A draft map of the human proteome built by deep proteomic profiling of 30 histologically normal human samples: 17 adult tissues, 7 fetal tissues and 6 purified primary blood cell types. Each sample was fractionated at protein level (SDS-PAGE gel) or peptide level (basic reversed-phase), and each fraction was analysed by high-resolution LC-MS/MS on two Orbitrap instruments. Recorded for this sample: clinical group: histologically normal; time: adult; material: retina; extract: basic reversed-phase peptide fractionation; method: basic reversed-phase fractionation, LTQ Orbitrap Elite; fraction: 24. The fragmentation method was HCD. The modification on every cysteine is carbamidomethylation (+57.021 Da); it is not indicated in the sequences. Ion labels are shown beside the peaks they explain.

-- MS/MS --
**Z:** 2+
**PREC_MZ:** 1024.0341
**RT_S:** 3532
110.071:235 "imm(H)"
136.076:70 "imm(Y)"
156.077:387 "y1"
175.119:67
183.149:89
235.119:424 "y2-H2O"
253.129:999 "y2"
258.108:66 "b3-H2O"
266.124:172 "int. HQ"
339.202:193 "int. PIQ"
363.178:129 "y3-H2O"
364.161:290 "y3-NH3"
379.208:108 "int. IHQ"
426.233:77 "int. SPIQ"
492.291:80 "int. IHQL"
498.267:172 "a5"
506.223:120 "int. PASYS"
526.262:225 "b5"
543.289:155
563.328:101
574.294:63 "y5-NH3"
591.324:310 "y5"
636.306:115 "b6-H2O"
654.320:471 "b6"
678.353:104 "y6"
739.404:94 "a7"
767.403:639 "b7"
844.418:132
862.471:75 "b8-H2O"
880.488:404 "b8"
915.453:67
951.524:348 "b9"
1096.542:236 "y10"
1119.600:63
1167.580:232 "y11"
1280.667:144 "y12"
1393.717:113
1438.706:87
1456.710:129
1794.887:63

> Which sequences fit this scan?
TSSIHQLIAPASYSPIQPH
ID confidence: 99%

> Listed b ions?
b5, b6, b7, b8 and b9.

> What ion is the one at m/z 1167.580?
The peak at m/z 1167.580 belongs to y11, i.e. the last 11 residues (APASYSPIQPH), charge 1+.